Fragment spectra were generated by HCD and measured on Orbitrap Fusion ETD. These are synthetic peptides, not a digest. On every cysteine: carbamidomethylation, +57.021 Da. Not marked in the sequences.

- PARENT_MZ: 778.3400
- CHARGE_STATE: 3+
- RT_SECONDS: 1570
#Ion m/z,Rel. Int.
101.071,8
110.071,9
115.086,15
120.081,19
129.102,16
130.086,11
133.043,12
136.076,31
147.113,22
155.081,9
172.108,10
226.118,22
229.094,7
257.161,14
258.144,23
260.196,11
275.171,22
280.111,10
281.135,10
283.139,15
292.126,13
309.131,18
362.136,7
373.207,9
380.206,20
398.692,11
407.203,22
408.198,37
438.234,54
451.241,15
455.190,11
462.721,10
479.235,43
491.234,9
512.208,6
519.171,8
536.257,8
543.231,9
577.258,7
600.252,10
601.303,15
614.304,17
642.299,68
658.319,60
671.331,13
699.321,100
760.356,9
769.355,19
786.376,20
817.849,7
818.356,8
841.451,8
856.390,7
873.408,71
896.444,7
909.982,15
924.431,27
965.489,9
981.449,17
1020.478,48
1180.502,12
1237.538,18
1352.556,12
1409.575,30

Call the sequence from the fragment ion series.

The neutral mass calculated from the precursor m/z 778.3400 and charge 3+ is 2331.998 Da.

We read the y series from the C-terminus, starting from water plus a proton (19.018):
y1 147.113: +128.095 = K
y2 275.171: +128.058 = Q
y3 438.234: +163.063 = Y
y4 601.303: +163.069 = Y
y5 658.319: +57.016 = G
y6 786.376: +128.057 = Q
y7 873.408: +87.032 = S
y8 1020.478: +147.070 = F
y9 1180.502: +160.024 = C(+57.02)
y10 1237.538: +57.036 = G
y11 1352.556: +115.018 = perhaps D
y12 1409.575: +57.019 = G
The last y ion falls 923.43 short of MH+, which corresponds to an open gap

b fragments, read from the N-terminus, starting with one proton (1.007):
b ion 309.131: +308.124 = an open gap
b ion 408.198: +99.067 = V
b ion 479.235: +71.037 = A
b ion 642.299: +163.064 = Y
b ion 699.321: +57.022 = G
b ion 924.431: +225.110 = maybe P + Q; order not shown
b ion 981.449: +57.018 = G

These steps get as far as <308.124>VAYG<225.110>G<115.018>GCFSQGYYQK, leaving the gaps open.

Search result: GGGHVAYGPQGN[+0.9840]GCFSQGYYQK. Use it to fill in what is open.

- GGGH: calculated 308.123, observed 308.124
- PQ: calculated 225.111, observed 225.110
- N[+0.9840]: calculated 115.027, observed 115.018
The peptide's calculated mass is 2331.997 Da.

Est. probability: 0.98
Explained peaks:
- immonium Q, 101.071
- immonium H, 110.071
- immonium F, 120.081
- y(1)-H2O, 129.102
- y(1)-NH3, 130.086
- immonium C(cam), 133.043
- immonium Y, 136.076
- y(1), 147.113
- int(GP), 155.081
- int(PQ), 226.118
- y(2)-H2O, 257.161
- y(2)-NH3, 258.144
- y(2), 275.171
- a(4), 281.135
- int(GPQ), 283.139
- int(YQ), 292.126
- b(4), 309.131
- a(5), 380.206
- b(9)^2, 398.692
- b(5), 408.198
- y(3), 438.234
- a(6), 451.241
- int(YYQ), 455.190
- b(10)^2, 462.721
- b(6), 479.235
- b(11)^2, 491.234
- int(QGYY), 512.208
- b(13)^2, 577.258
- y(4), 601.303
- a(7), 614.304
- b(7), 642.299
- y(5), 658.319
- a(8), 671.331
- b(8), 699.321
- y(6)-NH3, 769.355
- y(6), 786.376
- y(14)^2, 817.849
- y(14)^2 13C, 818.356
- y(7)-NH3, 856.390
- y(7), 873.408
- a(10), 896.444
- b(10), 924.431
- b(11), 981.449
- y(8), 1020.478
- y(9), 1180.502
- y(10), 1237.538
- y(11), 1352.556
- y(12), 1409.575